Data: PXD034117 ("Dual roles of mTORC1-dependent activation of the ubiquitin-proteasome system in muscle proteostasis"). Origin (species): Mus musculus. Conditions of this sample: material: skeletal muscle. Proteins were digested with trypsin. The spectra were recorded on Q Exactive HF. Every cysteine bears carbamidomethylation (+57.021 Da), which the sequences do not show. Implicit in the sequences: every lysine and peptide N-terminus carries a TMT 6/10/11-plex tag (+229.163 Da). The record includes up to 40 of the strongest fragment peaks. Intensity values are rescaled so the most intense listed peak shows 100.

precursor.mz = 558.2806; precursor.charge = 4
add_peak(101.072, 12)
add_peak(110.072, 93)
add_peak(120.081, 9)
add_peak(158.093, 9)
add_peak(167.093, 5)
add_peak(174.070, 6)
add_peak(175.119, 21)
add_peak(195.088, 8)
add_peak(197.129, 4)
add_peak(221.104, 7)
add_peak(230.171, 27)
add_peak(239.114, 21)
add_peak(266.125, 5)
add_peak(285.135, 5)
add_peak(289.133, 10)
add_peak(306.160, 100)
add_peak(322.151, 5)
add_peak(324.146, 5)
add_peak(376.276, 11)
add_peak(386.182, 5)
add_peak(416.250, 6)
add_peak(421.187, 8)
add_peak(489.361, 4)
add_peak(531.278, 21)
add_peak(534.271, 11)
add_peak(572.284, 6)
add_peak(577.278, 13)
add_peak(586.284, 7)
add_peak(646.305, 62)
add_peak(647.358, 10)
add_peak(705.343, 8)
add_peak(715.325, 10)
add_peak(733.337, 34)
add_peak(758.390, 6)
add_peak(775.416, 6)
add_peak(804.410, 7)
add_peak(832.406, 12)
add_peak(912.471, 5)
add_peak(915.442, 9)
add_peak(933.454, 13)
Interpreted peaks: {"y1": 175.119, "y2": 306.160, "y3": 421.187, "y4": 534.271, "y5": 647.358, "y6": 775.416, "y7": 912.471, "b1": 416.250, "b2": 531.278, "b3": 646.305, "b4": 733.337, "b5": 832.406, "b6": 933.454, "b8++": 586.284, "y1-NH3": 158.093, "y2-NH3": 289.133, "y6-NH3": 758.390, "y9-NH3++": 572.284, "b4-H2O": 715.325, "b6-H2O": 915.442, "b8-H2O++": 577.278, "a4": 705.343, "a5": 804.410, "internal TH-H2O": 221.104, "internal TH": 239.114, "internal HQ": 266.125, "internal FH": 285.135, "internal HTF": 386.182, "Q immonium": 101.072, "H immonium": 110.072, "F immonium": 120.081, "intact tag": 230.171}
Interpretation: WDDSVTHTFHQLLDMR (confidence 0.99)
Modifications: only the fixed ones; Elemental formula: C96[13C]4H149N26[15N]O29S; Calculated mass: 2229.0840 Da; Mass error: +4.2 ppm; Explained intensity: 92%; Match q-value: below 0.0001; Protein: Large ribosomal subunit protein mL38 (Mrpl38, Q8K2M0)